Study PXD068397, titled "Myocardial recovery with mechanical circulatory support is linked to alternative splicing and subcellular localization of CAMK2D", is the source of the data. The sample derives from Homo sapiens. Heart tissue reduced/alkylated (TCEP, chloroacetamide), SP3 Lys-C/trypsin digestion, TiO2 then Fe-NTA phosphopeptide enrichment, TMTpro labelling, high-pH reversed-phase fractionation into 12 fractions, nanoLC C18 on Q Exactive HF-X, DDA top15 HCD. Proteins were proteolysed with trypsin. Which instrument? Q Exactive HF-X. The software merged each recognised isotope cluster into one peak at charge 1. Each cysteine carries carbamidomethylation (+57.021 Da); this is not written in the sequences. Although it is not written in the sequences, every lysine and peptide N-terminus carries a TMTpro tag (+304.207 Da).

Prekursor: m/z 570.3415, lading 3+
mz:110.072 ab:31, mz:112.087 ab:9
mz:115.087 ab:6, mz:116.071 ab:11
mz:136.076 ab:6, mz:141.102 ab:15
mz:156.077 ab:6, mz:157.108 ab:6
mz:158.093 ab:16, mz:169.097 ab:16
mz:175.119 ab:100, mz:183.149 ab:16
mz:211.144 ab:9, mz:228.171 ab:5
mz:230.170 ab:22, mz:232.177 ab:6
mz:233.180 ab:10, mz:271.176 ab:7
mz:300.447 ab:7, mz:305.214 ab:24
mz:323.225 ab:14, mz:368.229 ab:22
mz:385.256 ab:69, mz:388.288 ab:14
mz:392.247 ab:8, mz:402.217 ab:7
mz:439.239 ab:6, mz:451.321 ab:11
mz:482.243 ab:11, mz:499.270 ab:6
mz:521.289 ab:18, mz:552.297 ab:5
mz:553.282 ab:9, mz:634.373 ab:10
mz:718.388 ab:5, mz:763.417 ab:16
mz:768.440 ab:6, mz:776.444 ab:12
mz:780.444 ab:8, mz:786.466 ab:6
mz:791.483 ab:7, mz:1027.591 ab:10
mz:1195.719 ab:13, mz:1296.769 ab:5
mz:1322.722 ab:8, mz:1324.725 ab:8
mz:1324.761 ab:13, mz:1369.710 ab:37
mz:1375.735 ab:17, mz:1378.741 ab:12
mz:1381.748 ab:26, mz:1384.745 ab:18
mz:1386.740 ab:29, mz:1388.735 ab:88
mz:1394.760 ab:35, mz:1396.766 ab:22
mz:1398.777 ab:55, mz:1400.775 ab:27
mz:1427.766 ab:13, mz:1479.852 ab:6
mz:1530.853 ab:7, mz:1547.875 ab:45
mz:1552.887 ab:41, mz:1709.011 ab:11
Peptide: SELEKEPLR (99%)
Mods: only the fixed ones | Elemental formula: C63[13C]14H131N15[15N]4O23 | Theoretical neutral mass: 1708.0016 Da | Cleavages seen: 7 of 8 | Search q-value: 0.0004 | Protein: Pleckstrin homology domain-containing family A member 1 (PLEKHA1, Q9HB21) | Species: Homo sapiens | Precursor neutral mass: 1708.003 Da | Order not fixed by the main ion series: P7-L8
Assignments: 175.119 (y1), 385.256 (y3), 392.247 (b1), 521.289 (b2), 634.373 (b3), 763.417 (b4), 1195.719 (b5), 1324.761 (b6), 157.108 (y1-H2O), 158.093 (y1-NH3), 271.176 (y2-NH3), 368.229 (y3-NH3), 1296.769 (a6), 1709.011 (prec), 112.087 (imm(R-NH3)), 305.214 (intact tag)